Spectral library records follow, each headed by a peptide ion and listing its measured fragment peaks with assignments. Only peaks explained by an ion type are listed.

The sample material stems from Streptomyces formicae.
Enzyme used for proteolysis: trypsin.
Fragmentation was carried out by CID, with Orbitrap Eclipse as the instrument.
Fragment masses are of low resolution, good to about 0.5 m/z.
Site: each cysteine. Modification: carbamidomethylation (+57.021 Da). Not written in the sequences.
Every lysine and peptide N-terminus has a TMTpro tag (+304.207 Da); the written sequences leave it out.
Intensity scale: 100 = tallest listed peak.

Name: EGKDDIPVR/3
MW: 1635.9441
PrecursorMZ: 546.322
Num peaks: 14
175.08 2 y1
354.17 2 y3-NH3
371.24 3 y3
434.25 2 b1
484.34 63 y4
485.31 11 y4 iso1
519.81 20 b4^2
540.60 2 prec-H2O^3
577.28 100 b5^2
599.38 9 y5
600.31 2 y5 iso1
602.35 4 y8^2
633.89 13 b6^2
731.88 13 b8^2
P(correct): 99%